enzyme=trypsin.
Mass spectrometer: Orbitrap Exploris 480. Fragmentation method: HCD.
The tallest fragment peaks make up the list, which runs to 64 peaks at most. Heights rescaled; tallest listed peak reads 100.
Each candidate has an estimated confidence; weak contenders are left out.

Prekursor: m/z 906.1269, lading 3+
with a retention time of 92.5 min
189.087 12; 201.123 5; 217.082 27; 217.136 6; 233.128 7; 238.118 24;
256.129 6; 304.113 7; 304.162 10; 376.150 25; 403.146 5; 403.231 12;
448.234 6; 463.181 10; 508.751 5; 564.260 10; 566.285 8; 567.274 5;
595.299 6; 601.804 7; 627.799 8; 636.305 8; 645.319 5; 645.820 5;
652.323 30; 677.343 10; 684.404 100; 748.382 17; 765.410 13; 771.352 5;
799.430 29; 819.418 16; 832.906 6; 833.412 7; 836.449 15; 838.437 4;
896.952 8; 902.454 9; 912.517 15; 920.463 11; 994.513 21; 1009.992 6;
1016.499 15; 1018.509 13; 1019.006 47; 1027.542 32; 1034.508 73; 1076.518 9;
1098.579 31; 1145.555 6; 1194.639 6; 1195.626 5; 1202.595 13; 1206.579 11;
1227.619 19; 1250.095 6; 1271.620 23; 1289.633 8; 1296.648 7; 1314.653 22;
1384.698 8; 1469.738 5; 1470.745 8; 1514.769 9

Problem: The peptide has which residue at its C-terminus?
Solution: Arginine, written R.

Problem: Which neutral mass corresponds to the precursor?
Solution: 2715.359 Da, from (m/z − 1.00728) × 3.

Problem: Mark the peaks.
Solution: 189.087 is int SE-CO, 201.123 is int SL, 217.082 is int SE, 238.118 is int PAS-H2O, 256.129 is int PAS, 304.162 is y2, 403.146 is int SEAD, 403.231 is y3, 508.751 is b10-H2O++, 564.260 is b5, 566.285 is b11++, 601.804 is b12++, 645.319 is b13++, 645.820 is b13++ iso1, 677.343 is b6, 684.404 is y6, 748.382 is b7, 799.430 is y7, 819.418 is b8, 833.412 is y16-NH3++, 902.454 is b9-H2O, 912.517 is y8, 920.463 is b9, 1016.499 is b10-H2O, 1027.542 is y9, 1034.508 is b10, 1098.579 is y10, 1202.595 is b12, 1227.619 is y11, 1271.620 is b25++, 1289.633 is b13, 1296.648 is y12-H2O, 1314.653 is y12, 1384.698 is b14-H2O, 1514.769 is y14

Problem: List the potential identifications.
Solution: [Gln->pyro-Glu]-QIAMHIAATNPASLSEADLDPALVER [very high, 99%]

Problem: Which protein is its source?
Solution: Elongation factor Ts (tsf, A1B8E8), residues 181 to 206.

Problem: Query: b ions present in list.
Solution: b5, b6, b7, b8, b9, b10, b11, b12, b13 and b25.

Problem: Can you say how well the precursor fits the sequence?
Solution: The mass error is +1.9 ppm, as the calculated m/z is 906.1252.